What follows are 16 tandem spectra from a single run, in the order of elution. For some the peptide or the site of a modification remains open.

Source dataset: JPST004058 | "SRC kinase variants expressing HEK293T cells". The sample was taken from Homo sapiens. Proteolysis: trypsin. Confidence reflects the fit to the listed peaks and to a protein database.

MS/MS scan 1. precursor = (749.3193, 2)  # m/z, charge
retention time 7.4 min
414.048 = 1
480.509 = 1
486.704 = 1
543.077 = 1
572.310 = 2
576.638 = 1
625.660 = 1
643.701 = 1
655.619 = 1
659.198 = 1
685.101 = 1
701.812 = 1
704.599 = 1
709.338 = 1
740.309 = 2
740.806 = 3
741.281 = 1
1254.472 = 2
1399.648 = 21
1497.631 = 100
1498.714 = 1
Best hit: RRSS[+79.9663]DEDAAGEPK, 30%; else RRS[+79.9663]SDEDAAGEPK, 30%
These differ only in where the modification sits.
Annotated peaks (best match): y6 = 572.310; p-H2O++ = 740.309; p-NH3++ = 740.806; b11 = 1254.472; p = 1497.631

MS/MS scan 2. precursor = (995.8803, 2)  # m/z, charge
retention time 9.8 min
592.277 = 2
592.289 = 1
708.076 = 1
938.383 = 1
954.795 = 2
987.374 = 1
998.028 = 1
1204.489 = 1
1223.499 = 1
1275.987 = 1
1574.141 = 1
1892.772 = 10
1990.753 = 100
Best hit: RSDVQEESEGSDT[+79.9663]DDNK, 35%; else RSDVQEESEGS[+79.9663]DTDDNK, 10%; else RSDVQEES[+79.9663]EGSDTDDNK, 10%; else RS[+79.9663]DVQEESEGSDTDDNK, 5%
These differ only in where the modification sits.
Annotated peaks (best match): p-NH3++ = 987.374; b11 = 1204.489; p = 1990.753

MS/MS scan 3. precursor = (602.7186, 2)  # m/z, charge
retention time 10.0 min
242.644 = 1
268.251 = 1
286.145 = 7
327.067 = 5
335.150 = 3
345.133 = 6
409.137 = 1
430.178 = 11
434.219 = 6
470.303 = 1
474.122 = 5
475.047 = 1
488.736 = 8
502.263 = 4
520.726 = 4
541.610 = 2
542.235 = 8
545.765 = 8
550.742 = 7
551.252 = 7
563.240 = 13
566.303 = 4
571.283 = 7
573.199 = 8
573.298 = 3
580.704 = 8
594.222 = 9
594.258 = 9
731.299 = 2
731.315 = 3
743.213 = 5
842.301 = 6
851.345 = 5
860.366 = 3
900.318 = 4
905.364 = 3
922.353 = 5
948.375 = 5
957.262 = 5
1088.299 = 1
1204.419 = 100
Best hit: TY[+79.9663]EC[+57.0215]HVC[+57.0215]R, 50%; else T[+79.9663]YEC[+57.0215]HVC[+57.0215]R, 40%
These differ only in where the modification sits.
Annotated peaks (best match): y4++ = 286.145; y2 = 335.150; y3 = 434.219; b3 = 474.122; y4 = 571.283; y5 = 731.315; y6 = 860.366

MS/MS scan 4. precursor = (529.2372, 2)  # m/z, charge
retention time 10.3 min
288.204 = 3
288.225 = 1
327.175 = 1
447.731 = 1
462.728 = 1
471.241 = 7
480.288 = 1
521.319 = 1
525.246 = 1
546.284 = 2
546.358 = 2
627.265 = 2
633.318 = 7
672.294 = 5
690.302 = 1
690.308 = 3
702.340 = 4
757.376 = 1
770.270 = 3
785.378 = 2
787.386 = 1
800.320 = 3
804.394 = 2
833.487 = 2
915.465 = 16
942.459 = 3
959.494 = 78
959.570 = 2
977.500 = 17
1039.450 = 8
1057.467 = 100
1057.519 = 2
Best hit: RTS[+79.9663]SEELR, 85%
Annotated peaks: y2 = 288.204; b3-H3PO4 = 327.175; y4 = 546.284; y5 = 633.318; b6-H3PO4 = 672.294; y6-H3PO4 = 702.340; b6 = 770.270; b7-H3PO4 = 785.378; y6 = 800.320; p = 1057.467

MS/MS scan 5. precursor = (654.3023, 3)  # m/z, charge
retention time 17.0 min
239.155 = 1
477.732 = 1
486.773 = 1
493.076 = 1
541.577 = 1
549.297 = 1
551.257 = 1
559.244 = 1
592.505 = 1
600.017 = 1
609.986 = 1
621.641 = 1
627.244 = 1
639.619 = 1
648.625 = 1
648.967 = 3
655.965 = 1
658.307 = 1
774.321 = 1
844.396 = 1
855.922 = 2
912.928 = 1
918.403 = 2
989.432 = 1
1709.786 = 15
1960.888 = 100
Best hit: HNPTVTGHQEQTY[+79.9663]LQK, 85%; else HNPTVTGHQEQT[+79.9663]YLQK, 5%
These differ only in where the modification sits.
Annotated peaks (best match): b9-H2O++ = 477.732; b10++ = 551.257; y8++ = 559.244; p-H3PO4+++ = 621.641; p-NH3+++ = 648.625; b8 = 844.396; y7 = 989.432; y14 = 1709.786; p = 1960.888

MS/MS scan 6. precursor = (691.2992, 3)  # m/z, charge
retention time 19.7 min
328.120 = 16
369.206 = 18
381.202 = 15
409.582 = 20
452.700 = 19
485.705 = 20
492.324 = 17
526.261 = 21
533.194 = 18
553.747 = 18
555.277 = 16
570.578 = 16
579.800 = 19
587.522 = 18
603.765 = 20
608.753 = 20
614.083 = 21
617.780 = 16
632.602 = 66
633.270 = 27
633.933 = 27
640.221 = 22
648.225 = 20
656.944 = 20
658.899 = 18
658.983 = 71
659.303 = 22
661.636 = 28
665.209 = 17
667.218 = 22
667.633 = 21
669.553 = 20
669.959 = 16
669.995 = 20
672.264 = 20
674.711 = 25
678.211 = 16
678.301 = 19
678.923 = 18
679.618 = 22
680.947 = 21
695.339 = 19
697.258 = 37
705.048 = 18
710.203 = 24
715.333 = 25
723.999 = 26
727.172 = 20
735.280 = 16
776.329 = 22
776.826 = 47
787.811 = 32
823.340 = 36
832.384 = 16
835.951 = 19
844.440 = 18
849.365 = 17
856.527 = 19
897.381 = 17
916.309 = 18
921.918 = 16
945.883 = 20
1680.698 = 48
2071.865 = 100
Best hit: S[+79.9663]RSSHS[+79.9663]LPSEASSQPQVK, 15%; else S[+79.9663]RSSHSLPS[+79.9663]EASSQPQVK, 10%; else SRSSHS[+79.9663]LPS[+79.9663]EASSQPQVK, 5%; else S[+79.9663]RSS[+79.9663]HSLPSEASSQPQVK, 5%
These differ only in where the modification sits.
Annotated peaks (best match): y8 = 844.440

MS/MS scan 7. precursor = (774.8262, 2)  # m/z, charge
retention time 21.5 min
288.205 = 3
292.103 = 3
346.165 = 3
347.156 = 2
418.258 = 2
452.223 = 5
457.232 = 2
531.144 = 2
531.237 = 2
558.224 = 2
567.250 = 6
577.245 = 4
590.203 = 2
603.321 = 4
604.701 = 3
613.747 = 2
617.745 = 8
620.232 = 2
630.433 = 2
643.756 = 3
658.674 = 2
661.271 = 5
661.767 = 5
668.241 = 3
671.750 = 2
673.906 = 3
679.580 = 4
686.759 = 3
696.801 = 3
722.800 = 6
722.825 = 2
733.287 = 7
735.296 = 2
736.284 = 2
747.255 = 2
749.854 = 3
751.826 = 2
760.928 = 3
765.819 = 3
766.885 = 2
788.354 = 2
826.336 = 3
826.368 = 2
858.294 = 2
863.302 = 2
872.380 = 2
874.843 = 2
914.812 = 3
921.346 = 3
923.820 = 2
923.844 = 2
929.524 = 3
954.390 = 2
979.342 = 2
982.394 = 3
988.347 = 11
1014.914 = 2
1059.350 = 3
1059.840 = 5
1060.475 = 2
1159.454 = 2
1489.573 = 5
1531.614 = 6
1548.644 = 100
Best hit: NISHDTFGTTY[+79.9663]GR, 50%; else NISHDTFGT[+79.9663]TYGR, 20%; else NISHDTFGTT[+79.9663]YGR, 15%
These differ only in where the modification sits.
Annotated peaks (best match): b4 = 452.223; b5 = 567.250; y10++ = 617.745; y11++ = 661.271; y11++ iso1 = 661.767; p-H2O++ = 765.819; b8 = 872.380; y8 = 982.394; p = 1548.644

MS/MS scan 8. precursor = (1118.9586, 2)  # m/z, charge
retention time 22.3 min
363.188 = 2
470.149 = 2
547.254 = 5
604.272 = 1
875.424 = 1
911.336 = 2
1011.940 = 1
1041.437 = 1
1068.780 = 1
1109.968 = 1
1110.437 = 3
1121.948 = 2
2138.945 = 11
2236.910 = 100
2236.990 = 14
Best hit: TGGPAYGPSSDVSTAS[+79.9663]ETESEK, 15%; else TGGPAYGPSSDVS[+79.9663]TASETESEK, 10%; else TGGPAYGPSS[+79.9663]DVSTASETESEK, 10%; else TGGPAYGPSSDVST[+79.9663]ASETESEK, 10%
These differ only in where the modification sits.
Annotated peaks (best match): y3 = 363.188; b6 = 547.254; b7 = 604.272; p-H2O++ = 1109.968; p-NH3++ = 1110.437; p = 2236.910

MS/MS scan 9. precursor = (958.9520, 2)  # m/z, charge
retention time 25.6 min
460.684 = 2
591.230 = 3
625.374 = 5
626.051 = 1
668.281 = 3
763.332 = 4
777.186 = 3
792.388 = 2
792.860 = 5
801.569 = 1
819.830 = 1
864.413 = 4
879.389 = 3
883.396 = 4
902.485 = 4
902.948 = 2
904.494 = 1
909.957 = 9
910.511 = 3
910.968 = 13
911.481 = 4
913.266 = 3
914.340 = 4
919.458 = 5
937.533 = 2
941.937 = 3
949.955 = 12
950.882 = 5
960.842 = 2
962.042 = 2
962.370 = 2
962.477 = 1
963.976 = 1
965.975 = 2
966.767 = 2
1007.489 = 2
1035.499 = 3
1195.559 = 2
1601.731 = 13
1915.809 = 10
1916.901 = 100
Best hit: MALPPQEDATAS[+79.9663]PPRQK, 85%
Annotated peaks: y5 = 625.374; y6 = 792.388; y14-NH3++ = 792.860; p-H3PO4++ = 909.957; y9-H3PO4 = 937.533; p-H2O++ = 949.955; y9 = 1035.499; y14 = 1601.731; p = 1916.901

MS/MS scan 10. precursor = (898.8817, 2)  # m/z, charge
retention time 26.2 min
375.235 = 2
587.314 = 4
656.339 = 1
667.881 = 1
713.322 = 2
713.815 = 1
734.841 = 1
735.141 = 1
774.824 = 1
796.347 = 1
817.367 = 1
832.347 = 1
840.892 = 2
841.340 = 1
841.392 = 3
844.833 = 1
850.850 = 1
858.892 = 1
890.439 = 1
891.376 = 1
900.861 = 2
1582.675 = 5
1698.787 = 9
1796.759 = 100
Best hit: VDNLTY[+79.9663]RTS[+79.9663]PDSLR, 50%; else VDNLT[+79.9663]YRTS[+79.9663]PDSLR, 15%; else VDNLTYRT[+79.9663]S[+79.9663]PDSLR, 15%
These differ only in where the modification sits.
Annotated peaks (best match): y3 = 375.235; y5 = 587.314; y6-H3PO4 = 656.339; y12 = 1582.675; p = 1796.759

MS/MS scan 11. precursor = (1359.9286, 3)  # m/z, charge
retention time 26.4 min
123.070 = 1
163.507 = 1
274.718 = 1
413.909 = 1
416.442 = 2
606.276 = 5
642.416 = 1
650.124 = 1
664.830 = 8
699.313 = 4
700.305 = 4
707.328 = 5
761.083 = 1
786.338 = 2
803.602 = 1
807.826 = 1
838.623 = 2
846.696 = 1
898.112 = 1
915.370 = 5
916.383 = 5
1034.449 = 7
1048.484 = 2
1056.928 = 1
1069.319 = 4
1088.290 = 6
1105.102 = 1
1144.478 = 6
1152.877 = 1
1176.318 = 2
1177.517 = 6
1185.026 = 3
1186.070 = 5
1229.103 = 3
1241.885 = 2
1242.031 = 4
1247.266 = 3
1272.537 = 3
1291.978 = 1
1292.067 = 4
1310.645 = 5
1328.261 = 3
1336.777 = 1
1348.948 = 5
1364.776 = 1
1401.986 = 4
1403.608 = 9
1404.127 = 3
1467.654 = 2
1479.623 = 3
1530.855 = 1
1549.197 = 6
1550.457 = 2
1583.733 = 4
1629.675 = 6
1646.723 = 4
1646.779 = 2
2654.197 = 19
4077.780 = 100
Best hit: NVQQDNSEAGTQPQVQTDAQQTSQSPPS[+79.9663]PELTSEENK, 35%; else NVQQDNSEAGTQPQVQTDAQQTSQS[+79.9663]PPSPELTSEENK, 20%
These differ only in where the modification sits.
Annotated peaks (best match): y5 = 606.276; b6 = 699.313; y6 = 707.328; b7 = 786.338; b8 = 915.370; b11 = 1144.478; y21++ = 1177.517; b12 = 1272.537; y25++ = 1403.608; y26++ = 1467.654; b14-H2O = 1479.623; y30++ = 1646.723; b25-NH3 = 2654.197; p = 4077.780

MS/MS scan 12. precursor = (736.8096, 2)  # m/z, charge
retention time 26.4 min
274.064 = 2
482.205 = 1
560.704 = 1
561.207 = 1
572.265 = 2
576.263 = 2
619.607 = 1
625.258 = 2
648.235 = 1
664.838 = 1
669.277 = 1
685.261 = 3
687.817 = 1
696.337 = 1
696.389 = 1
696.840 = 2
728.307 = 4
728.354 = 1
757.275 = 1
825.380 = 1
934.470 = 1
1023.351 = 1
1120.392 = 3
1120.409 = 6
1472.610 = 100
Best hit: [-17.0265]-QIKPDMETY[+79.9663]ER, 80%; else [-17.0265]-QIKPDMET[+79.9663]YER, 10%
These differ only in where the modification sits.
Annotated peaks (best match): y8++ = 560.704; y8++ iso1 = 561.207; y4 = 648.235; p-H3PO4++ = 687.817; b6 = 696.337; b7 = 825.380; y7 = 1023.351; y8 = 1120.409; p = 1472.610

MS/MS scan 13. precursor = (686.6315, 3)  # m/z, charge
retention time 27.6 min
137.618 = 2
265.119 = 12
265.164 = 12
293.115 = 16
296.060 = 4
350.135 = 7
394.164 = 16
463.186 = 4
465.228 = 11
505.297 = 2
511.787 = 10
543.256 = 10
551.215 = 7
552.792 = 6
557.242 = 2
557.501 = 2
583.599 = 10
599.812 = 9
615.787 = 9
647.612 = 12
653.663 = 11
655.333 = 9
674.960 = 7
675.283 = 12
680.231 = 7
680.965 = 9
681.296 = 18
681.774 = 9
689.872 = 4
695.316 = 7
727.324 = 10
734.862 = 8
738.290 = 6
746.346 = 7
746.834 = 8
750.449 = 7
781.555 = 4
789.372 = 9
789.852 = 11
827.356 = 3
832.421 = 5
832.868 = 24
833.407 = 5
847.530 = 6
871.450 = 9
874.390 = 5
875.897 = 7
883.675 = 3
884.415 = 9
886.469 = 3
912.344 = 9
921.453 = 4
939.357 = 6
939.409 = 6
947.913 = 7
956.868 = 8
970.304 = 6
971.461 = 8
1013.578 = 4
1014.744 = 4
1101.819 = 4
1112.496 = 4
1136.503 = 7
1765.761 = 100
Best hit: YETSSTSAGDRY[+79.9663]DSLLGR, 85%
Annotated peaks: a2 = 265.119; b2 = 293.115; b3 = 394.164; b4-H2O = 463.186; p-NH3+++ = 680.965; p-NH3+++ iso1 = 681.296; y12++ = 695.316; b7-H2O = 738.290; y14++ = 789.372; b8 = 827.356; y15++ = 832.868; y16-H2O++ = 874.390; y17-NH3++ = 939.409; y17++ = 947.913; y16 = 1765.761

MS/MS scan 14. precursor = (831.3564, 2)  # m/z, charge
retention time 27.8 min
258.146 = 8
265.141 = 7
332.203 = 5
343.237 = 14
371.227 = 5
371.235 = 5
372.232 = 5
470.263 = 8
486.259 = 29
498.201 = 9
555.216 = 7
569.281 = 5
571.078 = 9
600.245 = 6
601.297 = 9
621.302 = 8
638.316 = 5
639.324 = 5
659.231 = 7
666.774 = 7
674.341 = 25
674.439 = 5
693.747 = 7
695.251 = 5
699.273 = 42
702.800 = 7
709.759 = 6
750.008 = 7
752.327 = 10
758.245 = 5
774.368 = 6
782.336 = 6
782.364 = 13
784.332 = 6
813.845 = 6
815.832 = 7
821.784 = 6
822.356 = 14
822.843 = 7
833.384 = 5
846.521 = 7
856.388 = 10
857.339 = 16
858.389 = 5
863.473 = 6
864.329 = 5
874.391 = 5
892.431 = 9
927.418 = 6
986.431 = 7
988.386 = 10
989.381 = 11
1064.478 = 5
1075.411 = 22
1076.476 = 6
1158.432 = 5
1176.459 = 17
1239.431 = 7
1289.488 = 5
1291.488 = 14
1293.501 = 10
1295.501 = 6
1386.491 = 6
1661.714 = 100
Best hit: ASVLDTSMSAGSGS[+79.9663]PSK, 60%; else ASVLDTSMSAGSGSPS[+79.9663]K, 40%
These differ only in where the modification sits.
Annotated peaks (best match): b3 = 258.146; a4 = 343.237; b4 = 371.227; b5 = 486.259; y4 = 498.201; y5 = 555.216; y7-H3PO4 = 601.297; b7 = 674.341; y7 = 699.273; y14++ = 702.800; y15++ = 752.327; p-H3PO4++ = 782.364; p-H2O++ = 822.356; p-NH3++ = 822.843; y9 = 857.339; b9-H2O = 874.391; y10 = 988.386; y10 iso1 = 989.381; y11 = 1075.411; y12-H2O = 1158.432; y12 = 1176.459; y13 = 1291.488; p = 1661.714

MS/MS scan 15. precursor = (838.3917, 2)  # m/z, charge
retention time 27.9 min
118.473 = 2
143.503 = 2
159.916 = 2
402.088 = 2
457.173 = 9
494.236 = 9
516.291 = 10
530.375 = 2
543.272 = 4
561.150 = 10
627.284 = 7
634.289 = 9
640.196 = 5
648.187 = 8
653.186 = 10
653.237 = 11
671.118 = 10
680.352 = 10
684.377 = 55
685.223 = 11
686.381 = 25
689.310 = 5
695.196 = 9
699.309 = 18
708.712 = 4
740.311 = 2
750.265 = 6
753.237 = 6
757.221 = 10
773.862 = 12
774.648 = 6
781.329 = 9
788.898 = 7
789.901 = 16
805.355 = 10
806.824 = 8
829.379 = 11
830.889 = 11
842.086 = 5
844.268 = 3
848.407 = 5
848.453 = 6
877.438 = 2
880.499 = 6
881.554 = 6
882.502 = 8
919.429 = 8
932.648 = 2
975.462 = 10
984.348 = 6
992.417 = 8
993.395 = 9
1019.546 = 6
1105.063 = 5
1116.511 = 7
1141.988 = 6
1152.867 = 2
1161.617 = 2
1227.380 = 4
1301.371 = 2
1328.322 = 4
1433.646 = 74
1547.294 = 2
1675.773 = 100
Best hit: ELPDSSS[+79.9663]PVPANNIR, 50%; else ELPDSS[+79.9663]SPVPANNIR, 30%; else ELPDS[+79.9663]SSPVPANNIR, 10%
These differ only in where the modification sits.
Annotated peaks (best match): y4 = 516.291; y6 = 684.377; y14++ = 773.862; p-H2O++ = 829.379; y8 = 880.499; y10-H2O = 1116.511; y13 = 1433.646; p = 1675.773

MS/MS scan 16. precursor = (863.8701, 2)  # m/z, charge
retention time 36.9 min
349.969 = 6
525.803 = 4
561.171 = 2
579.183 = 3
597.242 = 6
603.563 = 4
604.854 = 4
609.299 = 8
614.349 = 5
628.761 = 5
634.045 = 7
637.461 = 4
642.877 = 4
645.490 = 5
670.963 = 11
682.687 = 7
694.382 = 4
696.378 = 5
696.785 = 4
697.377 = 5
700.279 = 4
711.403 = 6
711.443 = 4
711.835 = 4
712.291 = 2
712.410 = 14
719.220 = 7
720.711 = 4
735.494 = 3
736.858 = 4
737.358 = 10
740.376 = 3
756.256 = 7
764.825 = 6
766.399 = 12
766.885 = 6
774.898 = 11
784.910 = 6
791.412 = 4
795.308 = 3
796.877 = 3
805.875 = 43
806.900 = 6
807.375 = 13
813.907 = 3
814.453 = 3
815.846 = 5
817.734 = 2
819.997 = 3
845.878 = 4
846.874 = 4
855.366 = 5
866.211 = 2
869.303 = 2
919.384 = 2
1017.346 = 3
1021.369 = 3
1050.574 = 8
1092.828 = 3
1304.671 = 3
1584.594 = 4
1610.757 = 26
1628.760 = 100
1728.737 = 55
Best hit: SS[+79.9663]PASS[+79.9663]PELPWRPR, 55%; else S[+79.9663]SPASS[+79.9663]PELPWRPR, 30%
These differ only in where the modification sits.
Annotated peaks (best match): y8++ = 525.803; b6-H3PO4 = 579.183; y9++ = 609.299; y4 = 614.349; y5-NH3 = 694.382; y5 = 711.403; y12++ = 736.858; p-NH3++ = 855.366; y8 = 1050.574